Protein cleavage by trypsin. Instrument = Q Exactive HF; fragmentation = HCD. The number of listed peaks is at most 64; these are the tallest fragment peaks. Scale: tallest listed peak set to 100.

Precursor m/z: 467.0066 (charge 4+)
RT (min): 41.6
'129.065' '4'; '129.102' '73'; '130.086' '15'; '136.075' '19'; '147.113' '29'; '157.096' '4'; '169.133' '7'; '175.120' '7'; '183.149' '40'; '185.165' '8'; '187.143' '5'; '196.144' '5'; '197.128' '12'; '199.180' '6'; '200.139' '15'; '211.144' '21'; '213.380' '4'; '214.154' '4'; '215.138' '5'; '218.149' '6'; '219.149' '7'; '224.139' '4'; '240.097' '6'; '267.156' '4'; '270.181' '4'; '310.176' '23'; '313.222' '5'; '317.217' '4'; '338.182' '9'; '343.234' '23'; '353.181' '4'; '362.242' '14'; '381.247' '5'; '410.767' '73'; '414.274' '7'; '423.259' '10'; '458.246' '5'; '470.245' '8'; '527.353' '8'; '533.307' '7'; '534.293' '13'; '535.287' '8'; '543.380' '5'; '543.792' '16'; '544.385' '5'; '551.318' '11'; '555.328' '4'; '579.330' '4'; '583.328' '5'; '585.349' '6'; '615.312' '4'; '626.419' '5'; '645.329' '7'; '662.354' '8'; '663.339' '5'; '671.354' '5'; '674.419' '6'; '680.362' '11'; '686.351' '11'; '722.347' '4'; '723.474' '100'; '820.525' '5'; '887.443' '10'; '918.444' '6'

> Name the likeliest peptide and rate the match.
AKLSNDKLTDVEQLYK
Conf.: near certain

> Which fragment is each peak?
147.113 -> y1 | 310.176 -> y2 | 423.259 -> y3 | 551.318 -> y4 | 680.362 -> y5 | 200.139 -> b2 | 313.222 -> b3 | 543.792 -> b10++ | 129.102 -> y1-H2O | 130.086 -> y1-NH3 | 533.307 -> y4-H2O | 534.293 -> y4-NH3 | 662.354 -> y5-H2O | 663.339 -> y5-NH3 | 343.234 -> KLT internal | 136.075 -> Y immonium

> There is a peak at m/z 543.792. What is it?
m/z 543.792 = b10++; the first 10 residues (AKLSNDKLTD), charge 2+.

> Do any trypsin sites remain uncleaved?
2, after K2 and K7.